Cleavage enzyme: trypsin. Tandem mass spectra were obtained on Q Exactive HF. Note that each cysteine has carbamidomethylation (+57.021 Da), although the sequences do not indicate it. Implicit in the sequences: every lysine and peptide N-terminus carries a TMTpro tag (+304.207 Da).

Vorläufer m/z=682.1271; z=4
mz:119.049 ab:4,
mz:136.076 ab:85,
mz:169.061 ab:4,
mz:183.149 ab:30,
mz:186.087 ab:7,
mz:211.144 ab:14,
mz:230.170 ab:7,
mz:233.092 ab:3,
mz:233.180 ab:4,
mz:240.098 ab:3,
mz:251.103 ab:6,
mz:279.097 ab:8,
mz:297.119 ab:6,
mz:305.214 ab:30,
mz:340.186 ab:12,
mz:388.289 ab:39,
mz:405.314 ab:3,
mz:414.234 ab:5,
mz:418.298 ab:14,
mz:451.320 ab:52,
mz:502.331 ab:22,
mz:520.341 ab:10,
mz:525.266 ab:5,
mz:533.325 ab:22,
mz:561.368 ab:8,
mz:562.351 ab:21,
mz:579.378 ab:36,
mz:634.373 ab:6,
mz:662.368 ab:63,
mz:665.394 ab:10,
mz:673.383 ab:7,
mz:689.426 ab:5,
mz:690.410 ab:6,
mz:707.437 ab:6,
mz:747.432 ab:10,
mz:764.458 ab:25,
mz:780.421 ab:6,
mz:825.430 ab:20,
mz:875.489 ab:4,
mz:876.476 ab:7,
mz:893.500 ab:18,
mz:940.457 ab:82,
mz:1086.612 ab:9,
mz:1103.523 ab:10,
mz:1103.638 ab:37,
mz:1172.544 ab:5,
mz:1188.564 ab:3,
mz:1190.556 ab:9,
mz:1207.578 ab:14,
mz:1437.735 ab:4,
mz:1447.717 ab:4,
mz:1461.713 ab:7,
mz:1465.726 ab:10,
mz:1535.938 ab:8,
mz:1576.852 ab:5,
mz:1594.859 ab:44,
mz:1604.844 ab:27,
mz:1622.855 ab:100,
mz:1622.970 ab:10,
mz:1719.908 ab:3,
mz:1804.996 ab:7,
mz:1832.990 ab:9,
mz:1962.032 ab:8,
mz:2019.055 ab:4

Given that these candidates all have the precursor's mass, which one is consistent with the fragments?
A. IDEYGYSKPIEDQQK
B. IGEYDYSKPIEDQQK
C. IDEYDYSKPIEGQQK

C

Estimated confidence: 99%
Ion assignments: 451.320 -> y(1) | 579.378 -> y(2) | 707.437 -> y(3) | 764.458 -> y(4) | 893.500 -> y(5) | 1103.638 -> y(7) | 1535.938 -> y(8) | 1622.970 -> y(9) | 418.298 -> b(1) | 533.325 -> b(2) | 662.368 -> b(3) | 825.430 -> b(4) | 940.457 -> b(5) | 1103.523 -> b(6) | 1190.556 -> b(7) | 1622.855 -> b(8) | 1719.908 -> b(9) | 1832.990 -> b(10) | 1962.032 -> b(11) | 2019.055 -> b(12) | 561.368 -> y(2)-H2O | 562.351 -> y(2)-NH3 | 689.426 -> y(3)-H2O | 690.410 -> y(3)-NH3 | 747.432 -> y(4)-NH3 | 875.489 -> y(5)-H2O | 876.476 -> y(5)-NH3 | 1086.612 -> y(7)-NH3 | 1172.544 -> b(7)-H2O | 1604.844 -> b(8)-H2O | 634.373 -> a(3) | 1594.859 -> a(8) | 1804.996 -> a(10) | 183.149 -> int PI-CO | 186.087 -> int GQ | 211.144 -> int PI | 233.092 -> int YS-H2O | 251.103 -> int YS | 279.097 -> int YD | 340.186 -> int PIE | 502.331 -> int SK-H2O | 520.341 -> int SK | 525.266 -> int PIEGQ | 136.076 -> immonium Y | 305.214 -> whole tag